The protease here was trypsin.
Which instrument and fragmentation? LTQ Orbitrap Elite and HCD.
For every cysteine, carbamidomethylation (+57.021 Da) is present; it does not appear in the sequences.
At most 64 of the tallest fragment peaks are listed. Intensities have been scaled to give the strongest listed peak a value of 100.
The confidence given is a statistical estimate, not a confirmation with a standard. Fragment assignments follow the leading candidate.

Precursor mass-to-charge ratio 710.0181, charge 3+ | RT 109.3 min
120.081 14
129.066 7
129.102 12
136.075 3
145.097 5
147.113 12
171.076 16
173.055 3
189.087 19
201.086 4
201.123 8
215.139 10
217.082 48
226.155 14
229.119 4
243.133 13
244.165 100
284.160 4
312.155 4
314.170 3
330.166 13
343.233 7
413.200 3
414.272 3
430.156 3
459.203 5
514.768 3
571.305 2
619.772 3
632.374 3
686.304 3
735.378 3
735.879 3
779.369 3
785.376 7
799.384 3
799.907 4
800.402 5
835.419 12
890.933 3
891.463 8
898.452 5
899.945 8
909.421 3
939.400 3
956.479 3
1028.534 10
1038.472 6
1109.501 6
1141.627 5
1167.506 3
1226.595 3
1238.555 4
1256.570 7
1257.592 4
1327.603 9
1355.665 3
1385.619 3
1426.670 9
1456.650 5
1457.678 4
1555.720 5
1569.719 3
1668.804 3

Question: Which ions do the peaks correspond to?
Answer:
ion	m/z
y1 +K	147.11
y2 +P	244.17
y3 +V	343.23
y4 +A	414.27
y6 +AF	632.37
y8 +CV	891.46
y9 +H	1028.53
y9(2+)	514.77
y10 +L	1141.63
y10(2+)	571.31
y13(2+) +NDV	735.38
y14(2+) +E	799.91
y15(2+) +A	835.42
y16(2+) +E	899.95
y17(2+) +L	956.48
b2 +TD	217.08
b3 +L	330.17
b4 +E	459.20
y1-H2O	129.10
y2-H2O	226.16
y16-H2O(2+)	890.93
b3-H2O	312.16
a2	189.09
internal EA	201.09
internal DL-CO	201.12
internal LE-CO	215.14
internal DL	229.12
internal LE	243.13
internal LEA	314.17
internal AEND	430.16
imm(F)	120.08
y13(2+) 13C	735.88
y14(2+) 13C	800.40

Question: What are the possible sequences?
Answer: TDLEAENDVLHCVAFAVPK (0.99)

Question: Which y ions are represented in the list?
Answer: y1, y2, y3, y4, y6, y8, y9, y10, y13, y14, y15, y16 and y17.

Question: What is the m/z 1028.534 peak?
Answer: That peak, m/z 1028.534, is y9: the last 9 residues (HCVAFAVPK), charge 1+.

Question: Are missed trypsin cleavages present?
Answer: Count: 0.